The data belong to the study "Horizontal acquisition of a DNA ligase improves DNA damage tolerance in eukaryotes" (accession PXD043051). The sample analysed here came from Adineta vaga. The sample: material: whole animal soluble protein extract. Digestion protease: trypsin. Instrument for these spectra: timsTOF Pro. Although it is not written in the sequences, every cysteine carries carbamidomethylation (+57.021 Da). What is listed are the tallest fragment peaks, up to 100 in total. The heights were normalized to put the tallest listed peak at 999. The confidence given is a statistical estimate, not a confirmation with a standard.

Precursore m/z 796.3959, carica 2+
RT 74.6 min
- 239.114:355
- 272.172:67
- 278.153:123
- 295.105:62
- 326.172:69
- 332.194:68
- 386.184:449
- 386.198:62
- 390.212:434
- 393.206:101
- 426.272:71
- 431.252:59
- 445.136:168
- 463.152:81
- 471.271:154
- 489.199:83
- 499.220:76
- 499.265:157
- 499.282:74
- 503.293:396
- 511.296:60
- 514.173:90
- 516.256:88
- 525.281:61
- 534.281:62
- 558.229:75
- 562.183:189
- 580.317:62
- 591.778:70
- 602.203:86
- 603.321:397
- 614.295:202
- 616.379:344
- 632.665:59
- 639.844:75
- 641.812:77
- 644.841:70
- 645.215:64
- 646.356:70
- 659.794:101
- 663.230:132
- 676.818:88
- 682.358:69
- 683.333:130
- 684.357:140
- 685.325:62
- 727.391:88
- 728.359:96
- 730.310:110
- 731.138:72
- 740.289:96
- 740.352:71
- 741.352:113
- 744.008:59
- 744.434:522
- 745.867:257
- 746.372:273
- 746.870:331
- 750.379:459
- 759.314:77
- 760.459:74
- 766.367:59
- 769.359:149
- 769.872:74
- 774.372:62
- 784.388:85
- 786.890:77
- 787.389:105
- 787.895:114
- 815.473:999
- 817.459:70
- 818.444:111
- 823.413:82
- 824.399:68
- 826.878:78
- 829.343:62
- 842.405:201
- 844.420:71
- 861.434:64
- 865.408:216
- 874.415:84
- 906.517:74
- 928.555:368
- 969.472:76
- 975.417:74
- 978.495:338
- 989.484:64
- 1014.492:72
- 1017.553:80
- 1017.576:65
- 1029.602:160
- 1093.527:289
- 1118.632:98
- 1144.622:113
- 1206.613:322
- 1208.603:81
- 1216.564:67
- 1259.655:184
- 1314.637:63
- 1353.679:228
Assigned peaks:
* 750.38 = y6
* 386.18 = b3
* 603.32 = y5
* 239.11 = b2
* 978.50 = y8
* 746.87 = y12++ M+2
* 1206.61 = y10
* 1093.53 = y9
* 746.37 = y12++ M+1
* 745.87 = y12++
* 1353.68 = y11
* 865.41 = y7
* 614.30 = b5
* 842.41 = b7
* 499.27 = b4
* 471.27 = a4
* 278.15 = y2
* 787.90 = precursor-NH3++
* 787.39 = precursor-H2O++
* 727.39 = b6
* 489.20 = DFPE internal
* 326.17 = PEV internal
* 824.40 = b7-H2O
* 989.48 = b8
* 1314.64 = b11
Candidate peptides:
#1 THFIDIDFPEVMK, probability 0.99
Modified residues: none
Elemental formula: C74H110N16O21S
Theoretical neutral mass: 1590.7752 Da
Precursor mass error: +1.3 ppm
Matched intensity: 38%
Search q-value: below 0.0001
Measured neutral mass: 1590.777 Da
Order not fixed by the main ion series: P9-V11, M12-K13